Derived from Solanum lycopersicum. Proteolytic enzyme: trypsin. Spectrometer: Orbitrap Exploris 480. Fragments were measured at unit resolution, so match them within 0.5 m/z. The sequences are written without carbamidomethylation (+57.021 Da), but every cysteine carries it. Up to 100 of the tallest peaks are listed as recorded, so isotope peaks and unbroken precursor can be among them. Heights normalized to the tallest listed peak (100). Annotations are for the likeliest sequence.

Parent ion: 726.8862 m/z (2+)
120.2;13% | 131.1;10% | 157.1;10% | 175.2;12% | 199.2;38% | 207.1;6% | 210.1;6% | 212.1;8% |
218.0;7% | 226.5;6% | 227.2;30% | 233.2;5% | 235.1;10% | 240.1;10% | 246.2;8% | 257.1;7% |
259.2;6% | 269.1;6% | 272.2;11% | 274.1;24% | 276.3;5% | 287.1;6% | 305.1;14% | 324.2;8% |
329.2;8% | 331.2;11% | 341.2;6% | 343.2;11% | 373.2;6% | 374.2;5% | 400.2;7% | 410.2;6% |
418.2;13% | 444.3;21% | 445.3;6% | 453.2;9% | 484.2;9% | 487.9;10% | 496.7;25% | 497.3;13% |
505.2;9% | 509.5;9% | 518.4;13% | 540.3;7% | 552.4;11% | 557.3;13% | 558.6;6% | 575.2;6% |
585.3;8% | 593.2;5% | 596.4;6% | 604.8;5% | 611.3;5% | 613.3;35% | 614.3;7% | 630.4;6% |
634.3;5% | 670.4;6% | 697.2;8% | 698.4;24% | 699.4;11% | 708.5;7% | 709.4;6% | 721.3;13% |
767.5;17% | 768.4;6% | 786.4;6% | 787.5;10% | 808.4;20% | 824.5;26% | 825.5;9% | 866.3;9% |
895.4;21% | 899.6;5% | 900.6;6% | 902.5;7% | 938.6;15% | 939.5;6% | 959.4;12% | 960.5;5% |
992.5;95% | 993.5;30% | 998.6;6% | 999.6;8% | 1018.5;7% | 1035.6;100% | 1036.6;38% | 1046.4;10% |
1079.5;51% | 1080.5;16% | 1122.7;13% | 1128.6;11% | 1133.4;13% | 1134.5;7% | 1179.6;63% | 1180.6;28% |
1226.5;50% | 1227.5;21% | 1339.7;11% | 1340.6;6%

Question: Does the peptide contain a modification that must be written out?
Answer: No reportable modification.

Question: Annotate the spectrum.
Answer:
y10: 1035.6
b10-NH3: 992.5
y12: 1179.6
y10 isotope: 1036.6
b10-NH3 isotope: 993.5
y12 isotope: 1180.6
y8: 824.5
b2: 274.1
y4: 444.3
y7: 767.5
y9: 938.6
b4: 418.2
y5: 557.3
y10²⁺: 518.4
y11: 1122.7
y1: 175.2
b3: 331.2
y2: 272.2
y13: 1339.7
y3: 343.2
y1-H2O: 157.1
y8 isotope: 825.5
a2: 246.2
b4-H2O: 400.2
y5-NH3: 540.3
b2-NH3: 257.1
y10-NH3: 1018.5
y6: 670.4
y4 isotope: 445.3
y9 isotope: 939.5
y13 isotope: 1340.6
y7 isotope: 768.4
b6-H2O: 611.3

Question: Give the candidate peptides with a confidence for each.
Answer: {"ICGSPNGPLITAPR": "firm, 99%"}

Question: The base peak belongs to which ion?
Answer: You are looking at y10 at m/z 1035.6, which corresponds to the last 10 residues (PNGPLITAPR), charge 1+.

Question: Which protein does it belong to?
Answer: AB hydrolase-1 domain-containing protein (A0A3Q7HZ62), residues 24 to 37.